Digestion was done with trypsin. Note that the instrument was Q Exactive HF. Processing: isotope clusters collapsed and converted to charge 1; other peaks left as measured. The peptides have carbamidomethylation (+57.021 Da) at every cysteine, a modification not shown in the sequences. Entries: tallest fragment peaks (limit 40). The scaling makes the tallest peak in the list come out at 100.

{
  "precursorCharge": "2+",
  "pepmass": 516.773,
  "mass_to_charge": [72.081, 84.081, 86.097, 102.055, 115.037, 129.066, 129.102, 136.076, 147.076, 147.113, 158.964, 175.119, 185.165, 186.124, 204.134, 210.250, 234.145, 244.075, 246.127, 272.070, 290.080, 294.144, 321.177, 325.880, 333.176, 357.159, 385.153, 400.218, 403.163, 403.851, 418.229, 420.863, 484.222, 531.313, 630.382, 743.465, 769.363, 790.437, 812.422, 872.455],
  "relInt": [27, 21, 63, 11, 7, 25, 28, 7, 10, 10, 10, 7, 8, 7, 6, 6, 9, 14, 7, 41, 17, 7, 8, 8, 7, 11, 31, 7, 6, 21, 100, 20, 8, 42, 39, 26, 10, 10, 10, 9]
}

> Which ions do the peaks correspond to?
y1+ 147.11; y2+ 234.15; y3+ 321.18; y4+ 418.23; y5+ 531.31; y6+ 630.38; y7+ 743.47; b2+ 290.08; b3+ 403.16; y1-H2O+ 129.10; y4-H2O+ 400.22; b2-H2O+ 272.07; b3-H2O+ 385.15; b4-H2O+ 484.22; a1+ 102.06; immonium V 72.08; immonium K-NH3 84.08; immonium L/I 86.10

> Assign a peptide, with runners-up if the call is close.
ECIVLPSSK
Confidence in the match: firm, 99%
Lower-ranked matches: none

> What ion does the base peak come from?
That's y4+ at m/z 418.229, in other words the last 4 residues (PSSK), charge 1+.

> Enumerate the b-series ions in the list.
b2 and b3.

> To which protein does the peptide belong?
Small ribosomal subunit protein uS8 (rps8p, A0A060HD85), residues 24 to 32.

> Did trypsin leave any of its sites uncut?
Zero missed sites.